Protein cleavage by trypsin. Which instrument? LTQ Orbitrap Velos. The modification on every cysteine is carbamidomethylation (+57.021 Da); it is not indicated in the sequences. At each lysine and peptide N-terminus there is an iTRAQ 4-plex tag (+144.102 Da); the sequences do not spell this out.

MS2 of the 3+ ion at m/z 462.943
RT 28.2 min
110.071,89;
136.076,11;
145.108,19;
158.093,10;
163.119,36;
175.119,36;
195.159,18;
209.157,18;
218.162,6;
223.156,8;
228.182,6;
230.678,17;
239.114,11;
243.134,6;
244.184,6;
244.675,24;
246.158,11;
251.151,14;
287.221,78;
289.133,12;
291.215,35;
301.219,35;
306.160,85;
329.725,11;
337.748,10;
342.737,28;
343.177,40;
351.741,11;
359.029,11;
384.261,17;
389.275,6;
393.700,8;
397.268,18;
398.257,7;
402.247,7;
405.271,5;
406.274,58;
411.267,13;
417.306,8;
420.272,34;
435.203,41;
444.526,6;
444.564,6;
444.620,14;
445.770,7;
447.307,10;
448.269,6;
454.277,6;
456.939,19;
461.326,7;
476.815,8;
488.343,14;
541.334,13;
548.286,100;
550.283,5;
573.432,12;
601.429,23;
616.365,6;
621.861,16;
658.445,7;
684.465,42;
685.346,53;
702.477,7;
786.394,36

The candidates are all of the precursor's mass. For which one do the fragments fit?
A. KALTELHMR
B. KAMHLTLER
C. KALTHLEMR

Choose C, KALTHLEMR.

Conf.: 99%
Ions assigned:
- y4, 548.286
- immonium H, 110.071
- y2, 306.160
- y5, 685.346
- b4-H2O, 684.465
- y3, 435.203
- y5 2+, 343.177
- y1, 175.119
- y6, 786.394
- b3 2+, 301.219
- b5 2+, 420.272
- b4-H2O 2+, 342.737
- b2 2+, 244.675
- b3, 601.429
- tag ion, 145.108
- parent-H2O 3+, 456.939
- b1 2+, 209.157
- int(HL), 251.151
- b2, 488.343
- b7 2+, 541.334
- b5-H2O 2+, 411.267
- y2-NH3, 289.133
- a3, 573.432
- int(TH), 239.114
- b4 2+, 351.741
- y1-NH3, 158.093
- int(HL-CO), 223.156
- b6 2+, 476.815
- y6 2+, 393.700
- b1, 417.306
- b4, 702.477
- int(LE), 243.134